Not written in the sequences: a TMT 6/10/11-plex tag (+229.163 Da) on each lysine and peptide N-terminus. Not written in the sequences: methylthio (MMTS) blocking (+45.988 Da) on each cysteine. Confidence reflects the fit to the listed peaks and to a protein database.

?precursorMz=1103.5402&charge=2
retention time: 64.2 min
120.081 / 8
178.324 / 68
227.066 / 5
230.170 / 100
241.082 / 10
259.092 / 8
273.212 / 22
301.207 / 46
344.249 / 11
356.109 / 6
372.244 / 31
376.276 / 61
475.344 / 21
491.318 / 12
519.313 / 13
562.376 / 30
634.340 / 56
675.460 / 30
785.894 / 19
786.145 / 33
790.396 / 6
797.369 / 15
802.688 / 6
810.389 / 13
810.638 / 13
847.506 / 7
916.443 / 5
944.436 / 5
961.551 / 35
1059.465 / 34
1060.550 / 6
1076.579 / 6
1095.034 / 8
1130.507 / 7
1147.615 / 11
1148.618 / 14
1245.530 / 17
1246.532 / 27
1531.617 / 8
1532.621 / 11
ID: AAFDM[Dioxidation]FDADGGGDISVK
Assignment confidence: 90%
PTMs: dioxidation on M5
Calculated monoisotopic mass: 2205.0665 Da
Precursor error: -0.3 ppm
Intensity explained: 74%
Bond coverage: 14 of 16
Protein match: Troponin C, skeletal muscle (Tnnc2, P20801)
Position in protein: 22-38
Species: Mus musculus
Interpreted peaks: 120.081 is F immonium, 230.170 is whole tag, 273.212 is a1+, 301.207 is b1+, 344.249 is a2+, 372.244 is b2+, 376.276 is y1+, 475.344 is y2+, 491.318 is a3+, 519.313 is b3+, 562.376 is y3+, 634.340 is b4+, 675.460 is y4+, 797.369 is b5+, 847.506 is y6+, 916.443 is a6+, 944.436 is b6+, 961.551 is y8+, 1059.465 is b7+, 1076.579 is y9+, 1095.034 is precursor-NH3++, 1130.507 is b8+, 1147.615 is y10+, 1148.618 is y10+ iso1, 1245.530 is b9+, 1531.617 is b13+, 1532.621 is b13+ iso1

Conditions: This sample is of Mus musculus origin. Sample details: strain: C57BL/6J; material: quadriceps muscle; extract: TiO2 phosphopeptide enrichment (acetyl-lysine flow-through); sex: male; mixed groups: young, aged, aged + Corylin, pooled reference. The digest was prepared with trypsin. Measured on Orbitrap Fusion Lumos.